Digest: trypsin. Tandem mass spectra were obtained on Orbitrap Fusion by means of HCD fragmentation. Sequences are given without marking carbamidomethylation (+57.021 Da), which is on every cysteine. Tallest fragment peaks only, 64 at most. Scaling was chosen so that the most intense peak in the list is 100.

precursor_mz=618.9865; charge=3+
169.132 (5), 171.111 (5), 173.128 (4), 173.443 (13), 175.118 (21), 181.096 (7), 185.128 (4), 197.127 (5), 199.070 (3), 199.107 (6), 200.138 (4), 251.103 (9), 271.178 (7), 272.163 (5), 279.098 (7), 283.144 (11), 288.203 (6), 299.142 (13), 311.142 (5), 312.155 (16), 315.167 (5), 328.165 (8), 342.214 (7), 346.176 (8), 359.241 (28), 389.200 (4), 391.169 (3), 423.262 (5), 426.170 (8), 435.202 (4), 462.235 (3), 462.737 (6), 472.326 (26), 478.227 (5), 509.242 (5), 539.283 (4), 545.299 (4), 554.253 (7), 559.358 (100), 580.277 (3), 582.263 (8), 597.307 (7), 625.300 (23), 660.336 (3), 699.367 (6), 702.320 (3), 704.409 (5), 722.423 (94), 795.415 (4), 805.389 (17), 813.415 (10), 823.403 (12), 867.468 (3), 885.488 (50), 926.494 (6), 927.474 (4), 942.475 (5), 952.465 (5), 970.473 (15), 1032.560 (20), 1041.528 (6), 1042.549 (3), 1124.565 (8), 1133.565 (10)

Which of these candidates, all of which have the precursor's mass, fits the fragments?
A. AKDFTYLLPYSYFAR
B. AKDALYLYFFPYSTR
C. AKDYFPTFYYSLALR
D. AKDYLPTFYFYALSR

AKDYFPTFYYSLALR (C).

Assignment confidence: 99%
Explained peaks:
175.118 → y1
181.096 → int. PT-H2O
185.128 → int. LA
199.107 → int. PT
200.138 → b2
251.103 → int. YS
271.178 → y2-NH3
272.163 → int. SLA
279.098 → int. DY
283.144 → int. YF-CO
288.203 → y2
311.142 → int. YF
315.167 → b3
328.165 → int. FPT-H2O
342.214 → y3-NH3
346.176 → int. FPT
359.241 → y3
426.170 → int. DYF
472.326 → y4
478.227 → b4
509.242 → int. YFPT
559.358 → y5
597.307 → a5
625.300 → b5
704.409 → y6-H2O
722.423 → y6
805.389 → b7-H2O
823.403 → b7
867.468 → y7-H2O
885.488 → y7
942.475 → a8
952.465 → b8-H2O
970.473 → b8
1032.560 → y8